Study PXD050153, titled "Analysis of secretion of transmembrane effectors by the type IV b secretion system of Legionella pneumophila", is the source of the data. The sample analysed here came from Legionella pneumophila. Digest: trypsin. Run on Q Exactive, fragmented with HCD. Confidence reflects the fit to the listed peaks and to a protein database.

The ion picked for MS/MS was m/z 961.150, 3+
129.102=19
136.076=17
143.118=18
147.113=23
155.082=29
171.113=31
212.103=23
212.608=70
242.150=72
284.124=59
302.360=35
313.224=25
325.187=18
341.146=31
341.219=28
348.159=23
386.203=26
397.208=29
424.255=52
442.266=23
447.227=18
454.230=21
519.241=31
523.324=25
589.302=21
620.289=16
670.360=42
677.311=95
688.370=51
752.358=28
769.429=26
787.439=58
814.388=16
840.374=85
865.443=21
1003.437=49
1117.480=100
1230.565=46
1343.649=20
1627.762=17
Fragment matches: 147.11 y1, 519.24 y4, 620.29 y5, 677.31 y6, 840.37 y7, 1003.44 y8, 1117.48 y9, 1230.57 y10, 1343.65 y11, 171.11 b2, 242.15 b3, 341.22 b4, 442.27 b5, 688.37 b7, 787.44 b8, 129.10 y1-H2O, 386.20 y3-H2O, 424.26 b5-H2O, 523.32 b6-H2O, 670.36 b7-H2O, 769.43 b8-H2O, 143.12 a2, 313.22 a4, 155.08 internal-GP, 212.10 internal-PN, 284.12 internal-PGE, 325.19 internal-LGPG, 341.15 internal-GPGE, 348.16 internal-TVM(+15.99), 397.21 internal-PGEL, 447.23 internal-VTVM(+15.99), 136.08 Y immonium
Hits:
1) VAAVTVM(+15.99)VPNSLGPGELINYYGTDEQK - secure, 99%
Modifications: oxidation on M7 | Elemental formula: C127H201N31O43S | Calculated mass: 2880.4215 Da | Bonds covered: 15 of 26 | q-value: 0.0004 | Measured neutral mass: 2880.428 Da | Order not shown by the fragments: V1-A2, V6-M7, P9-E16, D24-Q26